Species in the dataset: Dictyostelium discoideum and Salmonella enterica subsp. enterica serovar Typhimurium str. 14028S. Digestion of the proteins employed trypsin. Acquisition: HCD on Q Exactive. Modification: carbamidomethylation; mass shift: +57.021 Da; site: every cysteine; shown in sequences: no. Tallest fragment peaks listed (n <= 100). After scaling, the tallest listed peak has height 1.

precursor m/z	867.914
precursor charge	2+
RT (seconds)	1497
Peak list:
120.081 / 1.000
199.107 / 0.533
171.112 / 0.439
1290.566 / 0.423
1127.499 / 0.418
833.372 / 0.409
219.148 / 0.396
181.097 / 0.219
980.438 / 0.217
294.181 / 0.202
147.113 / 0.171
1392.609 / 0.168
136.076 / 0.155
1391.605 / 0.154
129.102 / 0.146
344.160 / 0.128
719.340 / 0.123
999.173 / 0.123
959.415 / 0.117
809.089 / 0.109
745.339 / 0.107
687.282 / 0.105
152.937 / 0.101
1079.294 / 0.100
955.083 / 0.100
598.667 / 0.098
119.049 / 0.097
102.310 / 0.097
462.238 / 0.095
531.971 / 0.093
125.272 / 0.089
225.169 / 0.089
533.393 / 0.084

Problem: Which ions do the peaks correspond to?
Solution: 120.081 Imm-F | 199.107 int PT | 171.112 int PT-CO | 1290.566 y9 | 1127.499 y8 | 833.372 y6 | 219.148 a2 | 181.097 int PT-H2O | 980.438 y7 | 294.181 y2 | 147.113 y1 | 1392.609 y10 isotope | 136.076 Imm-Y | 1391.605 y10 | 129.102 y1-H2O | 719.340 y5

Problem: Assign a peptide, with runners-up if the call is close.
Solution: VFPTYFFNYFDFK
Confidence in the match: 99%
Competing matches: n/a

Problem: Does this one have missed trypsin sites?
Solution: No.

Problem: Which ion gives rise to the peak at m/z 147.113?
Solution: That's y1 at m/z 147.113, in other words the last residue (K), charge 1+.